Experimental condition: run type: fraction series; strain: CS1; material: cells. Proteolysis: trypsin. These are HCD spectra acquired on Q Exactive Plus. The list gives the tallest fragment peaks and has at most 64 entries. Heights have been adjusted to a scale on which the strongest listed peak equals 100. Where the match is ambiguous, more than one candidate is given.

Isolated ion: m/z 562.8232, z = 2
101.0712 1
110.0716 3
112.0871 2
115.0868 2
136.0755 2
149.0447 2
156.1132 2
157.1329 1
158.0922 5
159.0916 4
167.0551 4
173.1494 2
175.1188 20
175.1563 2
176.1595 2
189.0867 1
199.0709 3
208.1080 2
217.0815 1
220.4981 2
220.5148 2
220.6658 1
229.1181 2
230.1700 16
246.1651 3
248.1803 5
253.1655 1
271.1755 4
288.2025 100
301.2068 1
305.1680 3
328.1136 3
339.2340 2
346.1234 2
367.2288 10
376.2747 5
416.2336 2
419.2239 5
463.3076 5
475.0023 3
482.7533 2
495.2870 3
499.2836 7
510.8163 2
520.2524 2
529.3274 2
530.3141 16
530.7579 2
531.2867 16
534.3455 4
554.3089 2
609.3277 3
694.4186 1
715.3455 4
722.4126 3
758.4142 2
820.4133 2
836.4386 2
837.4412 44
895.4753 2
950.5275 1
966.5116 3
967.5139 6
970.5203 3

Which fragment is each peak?
175.12 = y(1) +R, 288.20 = y(2) +L, 758.41 = y(6), 367.23 = b(1) +(+229.16)-H, 495.29 = b(2) +Q, 609.33 = b(3) +N, 722.41 = b(4) +L, 837.44 = b(5) +D, 419.22 = b(5) 2+, 950.53 = b(6) +L, 158.09 = y(1)-NH3, 271.18 = y(2)-NH3, 499.28 = y(4)-NH3, 820.41 = b(5)-NH3, 339.23 = a(1), 694.42 = a(4), 554.31 = p-NH3 2+, 229.12 = int(LD), 101.07 = imm. Q, 110.07 = imm. H, 112.09 = imm. R-NH3, 230.17 = tag ion

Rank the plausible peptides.
(+229.16)-HQNLDLR
Confidence: 98%